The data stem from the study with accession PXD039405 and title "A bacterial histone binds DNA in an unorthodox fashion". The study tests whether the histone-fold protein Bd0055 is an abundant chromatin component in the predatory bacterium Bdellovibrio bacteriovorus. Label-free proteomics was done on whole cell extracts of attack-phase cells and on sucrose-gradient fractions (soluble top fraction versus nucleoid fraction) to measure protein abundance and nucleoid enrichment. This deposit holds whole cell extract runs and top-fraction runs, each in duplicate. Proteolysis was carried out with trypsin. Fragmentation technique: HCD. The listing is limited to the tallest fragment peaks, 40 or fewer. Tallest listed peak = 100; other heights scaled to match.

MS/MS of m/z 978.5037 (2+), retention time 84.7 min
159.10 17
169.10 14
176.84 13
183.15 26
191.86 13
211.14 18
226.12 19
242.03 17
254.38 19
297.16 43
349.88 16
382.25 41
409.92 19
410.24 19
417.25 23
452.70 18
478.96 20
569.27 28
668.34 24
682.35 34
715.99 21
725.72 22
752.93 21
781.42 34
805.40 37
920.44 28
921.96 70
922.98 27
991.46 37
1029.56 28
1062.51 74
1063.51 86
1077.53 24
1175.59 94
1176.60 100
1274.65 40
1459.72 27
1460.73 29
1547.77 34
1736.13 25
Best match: LPAGASGQVLAADTTDANGVK
P(correct): 99%
Calculated monoisotopic mass: 1954.9960 Da; Error: -1.6 ppm; Intensity explained: 69%; From protein: Cell wall surface anchor family protein (Bd3182, Q6MIH5); Residues: 475-495; Neutral mass: 1954.993 Da
What each peak is:
159.10 17 ?
169.10 14 internal-PA
176.84 13 ?
183.15 26 a2
191.86 13 ?
211.14 18 b2
226.12 19 internal-PAG
242.03 17 ?
254.38 19 ?
297.16 43 internal-PAGA
349.88 16 ?
382.25 41 a5
409.92 19 ?
410.24 19 b5
417.25 23 y4
452.70 18 ?
478.96 20 ?
569.27 28 ?
668.34 24 ?
682.35 34 b8
715.99 21 ?
725.72 22 ?
752.93 21 ?
781.42 34 b9
805.40 37 y8
920.44 28 y9
921.96 70 y20++
922.98 27 ?
991.46 37 y10
1029.56 28 ?
1062.51 74 y11
1063.51 86 y11 iso1
1077.53 24 ?
1175.59 94 y12
1176.60 100 y12 iso1
1274.65 40 y13
1459.72 27 y15
1460.73 29 y15 iso1
1547.77 34 ?
1736.13 25 ?